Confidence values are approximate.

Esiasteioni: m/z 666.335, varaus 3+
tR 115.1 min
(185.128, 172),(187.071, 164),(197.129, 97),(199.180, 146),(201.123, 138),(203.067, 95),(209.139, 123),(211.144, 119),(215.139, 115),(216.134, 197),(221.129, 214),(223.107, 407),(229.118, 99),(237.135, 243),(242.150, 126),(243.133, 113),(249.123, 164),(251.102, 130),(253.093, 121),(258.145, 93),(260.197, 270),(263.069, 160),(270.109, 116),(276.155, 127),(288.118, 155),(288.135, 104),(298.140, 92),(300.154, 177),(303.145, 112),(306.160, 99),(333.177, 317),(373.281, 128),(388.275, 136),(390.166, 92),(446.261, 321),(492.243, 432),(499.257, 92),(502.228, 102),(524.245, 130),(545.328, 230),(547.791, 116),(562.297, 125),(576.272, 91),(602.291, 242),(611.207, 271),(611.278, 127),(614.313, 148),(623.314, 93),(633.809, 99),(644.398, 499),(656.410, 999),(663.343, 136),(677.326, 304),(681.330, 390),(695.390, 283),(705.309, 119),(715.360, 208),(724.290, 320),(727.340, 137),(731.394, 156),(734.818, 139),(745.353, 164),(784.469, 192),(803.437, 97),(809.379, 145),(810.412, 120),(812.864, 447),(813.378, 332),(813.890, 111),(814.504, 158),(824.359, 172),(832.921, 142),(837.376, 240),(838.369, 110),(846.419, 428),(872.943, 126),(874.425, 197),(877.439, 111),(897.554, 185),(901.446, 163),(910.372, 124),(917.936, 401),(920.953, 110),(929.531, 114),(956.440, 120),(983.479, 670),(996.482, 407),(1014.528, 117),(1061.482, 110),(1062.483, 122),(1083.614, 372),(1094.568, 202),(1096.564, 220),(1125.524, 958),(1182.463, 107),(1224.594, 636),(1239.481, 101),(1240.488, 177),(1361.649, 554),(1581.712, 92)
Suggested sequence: GVSKDDLWIHDENDLIK [0.99]
Calculated monoisotopic mass: 1995.9902 Da
Share of listed intensity explained: 18%
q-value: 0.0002
Precursor neutral mass: 1995.983 Da
Stretches of unproven order: G1-V2, K4-L7, E12-D14, I16-K17
Fragment matches:
216.134 → a3
260.197 → y2
373.281 → y3
492.243 → y8++
499.257 → b9-NH3++
633.809 → b11++
715.360 → b7
731.394 → y6
812.864 → b14++
846.419 → y7
877.439 → y14++
901.446 → b8
920.953 → y15++
983.479 → y8
1014.528 → b9
1096.564 → y9

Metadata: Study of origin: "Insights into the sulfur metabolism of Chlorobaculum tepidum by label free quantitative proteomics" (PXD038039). Species: Chlorobaculum tepidum TLS. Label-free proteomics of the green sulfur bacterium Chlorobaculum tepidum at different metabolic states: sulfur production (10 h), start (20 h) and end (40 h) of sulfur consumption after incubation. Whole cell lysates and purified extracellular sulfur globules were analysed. Recorded for this sample: material: whole cell lysate; time: 20 hours post incubation. The proteins underwent trypsin digestion. Precursors were fragmented using HCD.